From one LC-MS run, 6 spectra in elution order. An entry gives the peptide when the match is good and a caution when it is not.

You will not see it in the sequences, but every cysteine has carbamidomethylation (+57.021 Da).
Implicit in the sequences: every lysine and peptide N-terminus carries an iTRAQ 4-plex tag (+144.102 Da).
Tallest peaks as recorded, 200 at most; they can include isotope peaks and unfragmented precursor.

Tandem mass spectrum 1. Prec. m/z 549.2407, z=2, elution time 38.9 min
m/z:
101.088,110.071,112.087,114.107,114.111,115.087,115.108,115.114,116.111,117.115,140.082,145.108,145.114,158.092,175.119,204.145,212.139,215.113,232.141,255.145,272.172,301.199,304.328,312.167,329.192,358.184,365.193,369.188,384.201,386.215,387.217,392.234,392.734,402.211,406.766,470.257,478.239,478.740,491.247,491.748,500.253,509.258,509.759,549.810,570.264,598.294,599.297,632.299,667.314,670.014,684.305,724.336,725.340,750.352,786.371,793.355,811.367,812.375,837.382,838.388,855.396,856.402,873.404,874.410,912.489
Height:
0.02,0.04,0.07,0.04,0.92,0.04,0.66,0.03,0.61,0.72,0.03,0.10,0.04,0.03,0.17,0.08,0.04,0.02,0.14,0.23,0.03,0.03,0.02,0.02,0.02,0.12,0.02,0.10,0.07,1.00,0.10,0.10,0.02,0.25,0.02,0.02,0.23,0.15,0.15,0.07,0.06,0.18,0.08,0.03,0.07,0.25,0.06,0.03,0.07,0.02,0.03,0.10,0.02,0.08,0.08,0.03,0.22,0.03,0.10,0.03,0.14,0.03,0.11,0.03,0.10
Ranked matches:
  STS[Phospho]PDGGPR: confident
Mods: phosphorylation on S3
Monoisotopic mass: 1096.4672 Da
Error: -0.3 ppm
Matched intensity: 67%
Order not shown by the fragments: T2-S3, P4-D5
Peak assignments: [(112.087, "R-NH3 immonium"), (114.107, "reporter ion"), (114.111, "reporter ion"), (115.108, "reporter ion"), (115.114, "reporter ion"), (116.111, "reporter ion"), (117.115, "reporter ion"), (145.108, "cleaved tag"), (158.092, "y1-NH3"), (175.119, "y1"), (204.145, "a1"), (232.141, "b1"), (255.145, "y2-NH3"), (272.172, "y2"), (312.167, "y3-NH3"), (329.192, "y3"), (369.188, "y4-NH3"), (386.215, "y4"), (387.217, "y4 iso1"), (402.211, "b3-H3PO4"), (500.253, "precursor-H3PO4++"), (598.294, "y6"), (599.297, "y6 iso1"), (667.314, "y7-H3PO4")]

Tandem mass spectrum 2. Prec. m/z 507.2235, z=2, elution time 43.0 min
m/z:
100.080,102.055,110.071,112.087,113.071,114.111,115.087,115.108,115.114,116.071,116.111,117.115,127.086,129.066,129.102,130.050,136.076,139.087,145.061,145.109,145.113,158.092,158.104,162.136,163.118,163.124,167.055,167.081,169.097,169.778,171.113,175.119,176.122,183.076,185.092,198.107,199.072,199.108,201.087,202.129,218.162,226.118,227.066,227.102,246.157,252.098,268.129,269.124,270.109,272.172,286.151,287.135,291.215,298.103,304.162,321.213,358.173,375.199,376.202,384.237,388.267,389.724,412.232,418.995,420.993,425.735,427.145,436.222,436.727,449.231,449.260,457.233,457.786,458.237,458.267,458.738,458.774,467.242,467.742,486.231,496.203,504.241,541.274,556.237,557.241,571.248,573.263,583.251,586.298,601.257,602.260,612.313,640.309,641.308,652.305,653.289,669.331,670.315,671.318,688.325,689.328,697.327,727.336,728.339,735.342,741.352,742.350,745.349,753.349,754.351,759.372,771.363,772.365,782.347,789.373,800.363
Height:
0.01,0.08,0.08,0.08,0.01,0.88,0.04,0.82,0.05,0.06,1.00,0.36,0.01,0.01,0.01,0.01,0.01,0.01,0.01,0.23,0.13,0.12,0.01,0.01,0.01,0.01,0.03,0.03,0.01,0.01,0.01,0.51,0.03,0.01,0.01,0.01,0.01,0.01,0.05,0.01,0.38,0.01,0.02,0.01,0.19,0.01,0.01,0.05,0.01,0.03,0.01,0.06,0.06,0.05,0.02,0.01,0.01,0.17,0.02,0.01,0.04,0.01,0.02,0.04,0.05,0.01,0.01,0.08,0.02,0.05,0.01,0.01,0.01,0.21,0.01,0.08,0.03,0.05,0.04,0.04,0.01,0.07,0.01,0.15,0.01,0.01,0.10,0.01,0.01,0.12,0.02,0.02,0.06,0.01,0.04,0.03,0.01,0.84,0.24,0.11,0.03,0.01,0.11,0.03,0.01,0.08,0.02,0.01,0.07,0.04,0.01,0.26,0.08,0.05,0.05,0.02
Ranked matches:
  TPS[Phospho]EAER: probable
  T[Phospho]PSEAER: unlikely
Mods: phosphorylation on S3
Monoisotopic mass: 1012.4348 Da
Error: -2.4 ppm
Matched intensity: 71%
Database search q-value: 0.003
Order not shown by the fragments: P2-S3
Peak assignments, assuming the first: [(102.055, "E immonium"), (112.087, "R-NH3 immonium"), (114.111, "reporter ion"), (115.108, "reporter ion"), (115.114, "reporter ion"), (116.111, "reporter ion"), (117.115, "reporter ion"), (145.109, "cleaved tag"), (158.092, "y1-NH3"), (175.119, "y1"), (176.122, "y1 iso1"), (183.076, "internal EA-H2O"), (201.087, "internal EA"), (218.162, "a1"), (246.157, "b1"), (286.151, "y2-H2O"), (287.135, "y2-NH3"), (304.162, "y2"), (358.173, "y3-NH3"), (375.199, "y3"), (376.202, "y3 iso1"), (412.232, "b3-H3PO4"), (458.237, "precursor-H3PO4++"), (458.738, "precursor-H3PO4++ iso1"), (486.231, "y4-H2O"), (504.241, "y4"), (541.274, "b4-H3PO4"), (573.263, "y5-H3PO4"), (612.313, "b5-H3PO4"), (670.315, "y6-H3PO4"), (671.318, "y6-H3PO4 iso1"), (741.352, "b6-H3PO4"), (742.350, "b6-H3PO4 iso1")]

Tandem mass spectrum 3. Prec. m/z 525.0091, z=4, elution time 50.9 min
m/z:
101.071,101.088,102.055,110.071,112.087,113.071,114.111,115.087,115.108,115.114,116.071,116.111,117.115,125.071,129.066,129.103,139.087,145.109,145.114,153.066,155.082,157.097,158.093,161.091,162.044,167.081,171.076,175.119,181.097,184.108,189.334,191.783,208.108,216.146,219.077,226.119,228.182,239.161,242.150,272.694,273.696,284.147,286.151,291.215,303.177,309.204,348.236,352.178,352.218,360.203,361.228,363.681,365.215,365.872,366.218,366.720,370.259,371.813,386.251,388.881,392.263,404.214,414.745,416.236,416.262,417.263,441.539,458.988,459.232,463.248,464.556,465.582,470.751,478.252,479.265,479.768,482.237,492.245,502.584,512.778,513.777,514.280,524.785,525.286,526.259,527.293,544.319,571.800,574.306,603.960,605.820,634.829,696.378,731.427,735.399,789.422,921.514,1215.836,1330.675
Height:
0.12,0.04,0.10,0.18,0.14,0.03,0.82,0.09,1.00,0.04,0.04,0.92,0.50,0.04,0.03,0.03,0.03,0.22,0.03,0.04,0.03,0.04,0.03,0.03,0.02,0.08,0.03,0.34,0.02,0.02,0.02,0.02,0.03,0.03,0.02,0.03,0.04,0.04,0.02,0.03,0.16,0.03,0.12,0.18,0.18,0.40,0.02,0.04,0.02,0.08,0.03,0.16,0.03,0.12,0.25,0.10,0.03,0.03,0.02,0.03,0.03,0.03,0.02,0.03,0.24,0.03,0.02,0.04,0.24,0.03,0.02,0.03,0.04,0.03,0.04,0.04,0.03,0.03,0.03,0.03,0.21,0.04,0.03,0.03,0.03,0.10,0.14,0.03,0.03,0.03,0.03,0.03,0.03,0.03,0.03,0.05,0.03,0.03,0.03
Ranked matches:
  AQDKPES[Phospho]PSGSTQIQR: probable
  AQDKPESPS[Phospho]GSTQIQR: unlikely
Mods: phosphorylation on S7
Monoisotopic mass: 2096.0143 Da
Error: -3.3 ppm
Matched intensity: 66%
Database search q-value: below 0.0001
Order not shown by the fragments: Q2-D3, S7-S9, G10-T12
Peak assignments, assuming the first: [(101.071, "Q immonium"), (102.055, "E immonium"), (112.087, "R-NH3 immonium"), (114.111, "reporter ion"), (115.108, "reporter ion"), (115.114, "reporter ion"), (116.111, "reporter ion"), (117.115, "reporter ion"), (145.109, "cleaved tag"), (158.093, "y1-NH3"), (175.119, "y1"), (216.146, "b1"), (286.151, "y2-NH3"), (303.177, "y2"), (366.218, "b4++"), (366.720, "b4++ iso1"), (414.745, "b5++"), (416.262, "y3"), (417.263, "y3 iso1"), (459.232, "b3"), (470.751, "b6-NH3++"), (478.252, "y9-H2O++"), (479.265, "b6++"), (479.768, "b6++ iso1"), (513.777, "b7-H3PO4++"), (514.280, "b7-H3PO4++ iso1"), (527.293, "y4-NH3"), (544.319, "y4"), (605.820, "b9-H3PO4++"), (731.427, "b4"), (789.422, "y7")]

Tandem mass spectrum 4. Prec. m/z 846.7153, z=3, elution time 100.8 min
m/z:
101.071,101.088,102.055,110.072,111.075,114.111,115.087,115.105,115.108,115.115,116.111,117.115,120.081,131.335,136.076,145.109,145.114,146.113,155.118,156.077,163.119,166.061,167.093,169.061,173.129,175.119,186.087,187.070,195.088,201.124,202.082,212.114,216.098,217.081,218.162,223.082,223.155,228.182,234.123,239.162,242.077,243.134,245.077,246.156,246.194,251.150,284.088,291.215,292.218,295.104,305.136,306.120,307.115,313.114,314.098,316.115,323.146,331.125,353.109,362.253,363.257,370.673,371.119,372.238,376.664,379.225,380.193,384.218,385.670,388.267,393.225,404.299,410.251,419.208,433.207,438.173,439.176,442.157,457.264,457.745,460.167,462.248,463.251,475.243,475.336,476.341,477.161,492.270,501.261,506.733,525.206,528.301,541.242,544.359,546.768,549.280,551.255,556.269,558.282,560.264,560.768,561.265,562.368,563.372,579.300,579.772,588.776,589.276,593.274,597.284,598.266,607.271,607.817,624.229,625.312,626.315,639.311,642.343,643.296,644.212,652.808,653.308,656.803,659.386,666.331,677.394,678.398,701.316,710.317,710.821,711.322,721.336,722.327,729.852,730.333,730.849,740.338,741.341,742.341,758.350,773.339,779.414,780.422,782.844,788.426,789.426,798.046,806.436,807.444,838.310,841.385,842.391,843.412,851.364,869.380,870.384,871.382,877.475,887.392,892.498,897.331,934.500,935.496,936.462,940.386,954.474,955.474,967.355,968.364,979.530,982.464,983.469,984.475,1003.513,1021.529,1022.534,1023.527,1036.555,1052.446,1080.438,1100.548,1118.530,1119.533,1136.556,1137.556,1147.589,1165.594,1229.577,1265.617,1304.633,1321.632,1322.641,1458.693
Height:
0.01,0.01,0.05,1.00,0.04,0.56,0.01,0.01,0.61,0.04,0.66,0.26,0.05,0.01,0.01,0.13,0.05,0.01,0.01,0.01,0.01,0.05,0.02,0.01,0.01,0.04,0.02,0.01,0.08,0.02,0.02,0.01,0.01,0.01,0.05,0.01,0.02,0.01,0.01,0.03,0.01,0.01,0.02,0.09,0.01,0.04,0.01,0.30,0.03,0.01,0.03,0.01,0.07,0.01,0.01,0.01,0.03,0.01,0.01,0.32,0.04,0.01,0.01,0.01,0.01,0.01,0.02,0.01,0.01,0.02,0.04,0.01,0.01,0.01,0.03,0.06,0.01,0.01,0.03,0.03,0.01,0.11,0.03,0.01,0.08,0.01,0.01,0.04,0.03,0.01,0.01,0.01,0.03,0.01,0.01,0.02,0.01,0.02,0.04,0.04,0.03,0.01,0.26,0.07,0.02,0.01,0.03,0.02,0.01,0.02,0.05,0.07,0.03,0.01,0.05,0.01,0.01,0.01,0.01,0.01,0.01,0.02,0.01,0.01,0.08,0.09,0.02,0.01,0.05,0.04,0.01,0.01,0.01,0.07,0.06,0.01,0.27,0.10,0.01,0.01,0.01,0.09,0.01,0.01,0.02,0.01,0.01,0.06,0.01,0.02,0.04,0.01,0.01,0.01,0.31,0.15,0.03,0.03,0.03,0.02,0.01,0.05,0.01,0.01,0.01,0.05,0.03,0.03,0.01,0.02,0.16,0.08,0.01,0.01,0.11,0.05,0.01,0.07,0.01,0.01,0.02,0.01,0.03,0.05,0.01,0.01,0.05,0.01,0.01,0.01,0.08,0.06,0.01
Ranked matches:
  TFS[Phospho]YDEIHGQDSGAEDSIAK: confident
Mods: phosphorylation on S3
Monoisotopic mass: 2537.1203 Da
Error: +1.5 ppm
Matched intensity: 79%
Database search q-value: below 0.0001
Order not shown by the fragments: S3-D5, G9-Q10
Peak assignments: [(101.071, "Q immonium"), (102.055, "E immonium"), (110.072, "H immonium"), (111.075, "H immonium iso1"), (114.111, "reporter ion"), (115.105, "reporter ion"), (115.108, "reporter ion"), (115.115, "reporter ion"), (116.111, "reporter ion"), (117.115, "reporter ion"), (120.081, "F immonium"), (136.076, "Y immonium"), (145.109, "cleaved tag"), (146.113, "cleaved tag iso1"), (167.093, "internal HG-CO"), (173.129, "internal SI-CO"), (186.087, "internal GQ"), (195.088, "internal HG"), (201.124, "internal SI"), (216.098, "internal SGA"), (217.081, "internal DE-CO"), (218.162, "a1"), (223.155, "internal IH-CO"), (243.134, "internal EI"), (245.077, "internal DE"), (246.156, "b1"), (251.150, "internal IH"), (291.215, "y1"), (292.218, "y1 iso1"), (313.114, "internal QDS-H2O"), (316.115, "internal AED"), (323.146, "internal HGQ"), (331.125, "internal QDS"), (362.253, "y2"), (363.257, "y2 iso1"), (380.193, "internal EIH"), (393.225, "b2"), (438.173, "internal HGQD"), (439.176, "internal HGQD iso1"), (462.248, "b3-H3PO4"), (463.251, "b3-H3PO4 iso1"), (475.336, "y3"), (476.341, "y3 iso1"), (544.359, "y4-H2O"), (560.264, "b8-H3PO4++"), (560.768, "b8-H3PO4++ iso1"), (561.265, "b8-H3PO4++ iso2"), (562.368, "y4"), (563.372, "y4 iso1"), (588.776, "b9-H3PO4++"), (589.276, "b9-H3PO4++ iso1"), (625.312, "b4-H3PO4"), (626.315, "b4-H3PO4 iso1"), (652.808, "b10-H3PO4++"), (659.386, "y5-H2O"), (677.394, "y5"), (678.398, "y5 iso1"), (710.317, "b11-H3PO4++"), (710.821, "b11-H3PO4++ iso1"), (711.322, "b11-H3PO4++ iso2"), (721.336, "y13-NH3++"), (729.852, "y13++"), (740.338, "b5-H3PO4"), (741.341, "b5-H3PO4 iso1"), (742.341, "b5-H3PO4 iso2"), (788.426, "y6-H2O"), (789.426, "y6-H2O iso1"), (806.436, "y6"), (807.444, "y6 iso1"), (838.310, "b5"), (869.380, "b6-H3PO4"), (870.384, "b6-H3PO4 iso1"), (871.382, "b6-H3PO4 iso2"), (877.475, "y7"), (934.500, "y8"), (935.496, "y8 iso1"), (967.355, "b6"), (968.364, "b6 iso1"), (982.464, "b7-H3PO4"), (983.469, "b7-H3PO4 iso1"), (984.475, "b7-H3PO4 iso2"), (1003.513, "y9-H2O"), (1021.529, "y9"), (1022.534, "y9 iso1"), (1052.446, "a7"), (1080.438, "b7"), (1119.533, "b8-H3PO4"), (1136.556, "y10"), (1137.556, "y10 iso1"), (1321.632, "y12"), (1322.641, "y12 iso1"), (1458.693, "y13")]

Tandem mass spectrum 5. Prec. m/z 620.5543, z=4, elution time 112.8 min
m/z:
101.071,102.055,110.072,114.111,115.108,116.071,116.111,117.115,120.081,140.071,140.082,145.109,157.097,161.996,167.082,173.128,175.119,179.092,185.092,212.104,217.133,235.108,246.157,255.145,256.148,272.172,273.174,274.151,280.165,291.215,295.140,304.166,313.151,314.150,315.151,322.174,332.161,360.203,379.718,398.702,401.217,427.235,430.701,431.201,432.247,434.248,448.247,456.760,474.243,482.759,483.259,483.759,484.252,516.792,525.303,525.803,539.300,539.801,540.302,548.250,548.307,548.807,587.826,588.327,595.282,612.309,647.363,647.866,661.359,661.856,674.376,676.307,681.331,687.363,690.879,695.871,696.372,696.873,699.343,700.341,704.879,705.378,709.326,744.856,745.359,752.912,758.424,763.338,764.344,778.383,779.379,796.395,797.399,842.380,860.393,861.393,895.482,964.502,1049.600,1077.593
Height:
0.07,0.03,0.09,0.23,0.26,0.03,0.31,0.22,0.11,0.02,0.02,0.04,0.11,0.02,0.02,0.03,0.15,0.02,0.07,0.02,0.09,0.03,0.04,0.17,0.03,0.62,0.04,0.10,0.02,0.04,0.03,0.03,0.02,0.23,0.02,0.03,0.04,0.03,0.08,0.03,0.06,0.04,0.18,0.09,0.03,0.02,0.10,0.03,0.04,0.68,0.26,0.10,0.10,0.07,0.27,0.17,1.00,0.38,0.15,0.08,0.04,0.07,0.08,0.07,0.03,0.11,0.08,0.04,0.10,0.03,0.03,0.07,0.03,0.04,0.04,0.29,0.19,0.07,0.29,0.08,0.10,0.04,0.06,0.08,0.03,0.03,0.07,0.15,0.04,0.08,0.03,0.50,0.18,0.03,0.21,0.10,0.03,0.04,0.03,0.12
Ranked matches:
  ELTNRHS[Phospho]LPFSLPSQM[Oxidation]EPR: confident
Mods: phosphorylation on S7 and oxidation on M16
Monoisotopic mass: 2478.1848 Da
Error: +1.3 ppm
Matched intensity: 80%
Order not shown by the fragments: L2-R5, S7-L12
Peak assignments: [(101.071, "Q immonium"), (102.055, "E immonium"), (110.072, "H immonium"), (114.111, "reporter ion"), (115.108, "reporter ion"), (116.111, "reporter ion"), (117.115, "reporter ion"), (120.081, "F immonium"), (145.109, "cleaved tag"), (157.097, "internal PS-CO"), (167.082, "internal PS-H2O"), (175.119, "y1"), (185.092, "internal PS"), (235.108, "internal FS"), (246.157, "a1"), (255.145, "y2-NH3"), (256.148, "y2-NH3 iso1"), (272.172, "y2"), (273.174, "y2 iso1"), (274.151, "b1"), (295.140, "internal PSQ-H2O"), (313.151, "internal PSQ"), (314.150, "internal PFS-H2O"), (315.151, "internal PFS-H2O iso1"), (332.161, "internal PFS"), (379.718, "b5++"), (398.702, "y7-CH4SO++"), (401.217, "y3"), (430.701, "y7++"), (431.201, "y7++ iso1"), (448.247, "b6++"), (482.759, "b7-H3PO4++"), (483.259, "b7-H3PO4++ iso1"), (483.759, "b7-H3PO4++ iso2"), (484.252, "y4-CH4SO"), (539.300, "b8-H3PO4++"), (539.801, "b8-H3PO4++ iso1"), (540.302, "b8-H3PO4++ iso2"), (548.250, "y4"), (587.826, "b9-H3PO4++"), (588.327, "b9-H3PO4++ iso1"), (595.282, "y10-H2O++"), (612.309, "y5-CH4SO"), (661.359, "b10-H3PO4++"), (661.856, "b10-H3PO4++ iso1"), (676.307, "y5"), (699.343, "y6-CH4SO"), (700.341, "y6-CH4SO iso1"), (704.879, "b11-H3PO4++"), (705.378, "b11-H3PO4++ iso1"), (744.856, "b11-H2O++"), (745.359, "b11-H2O++ iso1"), (758.424, "b5"), (763.338, "y6"), (764.344, "y6 iso1"), (796.395, "y7-CH4SO"), (797.399, "y7-CH4SO iso1"), (842.380, "y7-H2O"), (860.393, "y7"), (861.393, "y7 iso1"), (895.482, "b6"), (964.502, "b7-H3PO4"), (1077.593, "b8-H3PO4")]

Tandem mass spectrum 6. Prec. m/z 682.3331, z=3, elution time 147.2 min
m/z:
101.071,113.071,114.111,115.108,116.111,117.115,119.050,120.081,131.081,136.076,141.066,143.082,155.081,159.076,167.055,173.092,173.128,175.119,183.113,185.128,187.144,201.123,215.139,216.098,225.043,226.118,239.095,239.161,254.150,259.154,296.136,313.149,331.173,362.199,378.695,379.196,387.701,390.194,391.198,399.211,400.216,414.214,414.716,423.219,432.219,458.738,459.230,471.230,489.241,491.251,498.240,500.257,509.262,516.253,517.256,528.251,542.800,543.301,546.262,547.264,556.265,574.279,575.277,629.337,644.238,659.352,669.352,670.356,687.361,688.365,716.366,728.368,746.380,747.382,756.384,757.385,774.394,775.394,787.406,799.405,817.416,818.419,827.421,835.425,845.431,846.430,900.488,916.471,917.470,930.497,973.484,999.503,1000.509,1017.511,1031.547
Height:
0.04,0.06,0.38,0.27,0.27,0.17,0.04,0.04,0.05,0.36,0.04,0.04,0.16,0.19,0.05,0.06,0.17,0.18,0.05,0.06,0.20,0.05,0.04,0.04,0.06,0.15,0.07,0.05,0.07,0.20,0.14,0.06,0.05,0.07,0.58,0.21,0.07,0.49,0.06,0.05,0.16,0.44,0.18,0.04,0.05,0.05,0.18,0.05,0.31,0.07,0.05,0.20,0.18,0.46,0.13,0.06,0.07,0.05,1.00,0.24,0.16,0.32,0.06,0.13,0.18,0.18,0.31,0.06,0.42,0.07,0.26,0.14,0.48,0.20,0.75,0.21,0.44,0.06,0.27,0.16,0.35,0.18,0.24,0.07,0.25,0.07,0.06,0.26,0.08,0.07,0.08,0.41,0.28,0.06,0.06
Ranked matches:
  NMPSLSAATLASLGGTSS[Phospho]R: possible
  NMPSLSAATLASLGGTS[Phospho]SR: unlikely
  NMPSLSAATLASLGGT[Phospho]SSR: unlikely
Peak assignments, assuming the first: [(114.111, "reporter ion"), (115.108, "reporter ion"), (116.111, "reporter ion"), (117.115, "reporter ion"), (131.081, "internal SA-CO"), (141.066, "internal SA-H2O"), (143.082, "internal AA"), (155.081, "internal AT-H2O"), (159.076, "internal SA"), (173.092, "internal AT"), (173.128, "internal SL-CO"), (175.119, "y1"), (183.113, "internal SL-H2O"), (185.128, "internal LA"), (187.144, "internal TL-CO"), (201.123, "internal SL"), (215.139, "internal TL"), (216.098, "internal GGT"), (259.154, "b1"), (331.173, "y3-H3PO4"), (362.199, "a2"), (390.194, "b2"), (391.198, "b2 iso1"), (432.219, "y4-H3PO4"), (489.241, "y5-H3PO4"), (546.262, "y6-H3PO4"), (547.264, "y6-H3PO4 iso1"), (556.265, "b4-H2O"), (574.279, "b4"), (575.277, "b4 iso1"), (644.238, "y6"), (659.352, "y7-H3PO4"), (669.352, "b5-H2O"), (670.356, "b5-H2O iso1"), (687.361, "b5"), (688.365, "b5 iso1"), (746.380, "y8-H3PO4"), (747.382, "y8-H3PO4 iso1"), (756.384, "b6-H2O"), (757.385, "b6-H2O iso1"), (774.394, "b6"), (775.394, "b6 iso1"), (817.416, "y9-H3PO4"), (818.419, "y9-H3PO4 iso1"), (827.421, "b7-H2O"), (845.431, "b7"), (846.430, "b7 iso1"), (916.471, "b8"), (917.470, "b8 iso1"), (930.497, "y10-H3PO4"), (999.503, "b9-H2O"), (1000.509, "b9-H2O iso1"), (1017.511, "b9"), (1031.547, "y11-H3PO4")]

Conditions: Sample: Mus musculus. Conditions of this sample: material: primary astrocytes; extract: singly phosphorylated peptides; fraction: 2. Digestion enzyme: trypsin. Note that the instrument was Q Exactive.